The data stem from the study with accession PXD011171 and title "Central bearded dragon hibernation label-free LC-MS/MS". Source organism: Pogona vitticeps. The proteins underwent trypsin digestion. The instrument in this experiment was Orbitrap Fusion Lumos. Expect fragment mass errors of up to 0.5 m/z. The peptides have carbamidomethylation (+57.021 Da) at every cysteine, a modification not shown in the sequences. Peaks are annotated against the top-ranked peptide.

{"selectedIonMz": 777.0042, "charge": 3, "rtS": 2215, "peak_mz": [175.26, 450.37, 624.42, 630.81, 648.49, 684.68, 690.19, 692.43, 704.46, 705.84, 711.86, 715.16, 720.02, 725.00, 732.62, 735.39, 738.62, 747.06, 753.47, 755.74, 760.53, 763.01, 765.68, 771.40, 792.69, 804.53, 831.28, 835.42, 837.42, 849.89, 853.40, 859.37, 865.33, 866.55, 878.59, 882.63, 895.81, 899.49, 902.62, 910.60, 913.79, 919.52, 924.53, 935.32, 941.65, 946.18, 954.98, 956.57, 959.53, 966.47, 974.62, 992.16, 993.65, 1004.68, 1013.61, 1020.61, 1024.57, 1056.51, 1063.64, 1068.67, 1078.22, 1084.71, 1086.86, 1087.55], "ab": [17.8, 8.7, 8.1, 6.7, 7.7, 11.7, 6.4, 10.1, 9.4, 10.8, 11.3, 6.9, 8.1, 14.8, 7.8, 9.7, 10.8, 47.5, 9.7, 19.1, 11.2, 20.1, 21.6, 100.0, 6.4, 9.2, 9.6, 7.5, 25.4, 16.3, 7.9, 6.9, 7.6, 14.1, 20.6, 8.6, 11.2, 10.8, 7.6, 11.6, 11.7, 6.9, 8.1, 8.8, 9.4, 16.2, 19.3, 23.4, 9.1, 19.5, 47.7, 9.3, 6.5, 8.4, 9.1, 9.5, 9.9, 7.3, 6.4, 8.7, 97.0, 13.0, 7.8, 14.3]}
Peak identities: y1 +R = 175.26; y6 = 624.42; y8 +NQ = 866.55; y13^2+ = 747.06; y14^2+ +D = 804.53; y15^2+ +R = 882.63; b9 = 837.42; b14^2+ = 732.62; b16^2+ +NQ = 853.40; b18^2+ +GG = 910.60; b19^2+ +Y = 992.16; b20^2+ +G = 1020.61; b21^2+ +D = 1078.22; y7-17 = 735.39; parent-18^3+ = 771.40
Top candidate: SGGYGGSRDYYGSRNQGGYGDR (very likely)
Chemical formula: C96H137N33O36 | Mass error: +0.2 ppm | Backbone bonds with an ion: 9 of 21 | Source protein: Cold-inducible RNA-binding protein-like (LOC110081132, A0A6J0U042) | Organism: Pogona vitticeps | Order taken from the database: S1-S7, Y10-R14, N15-Q16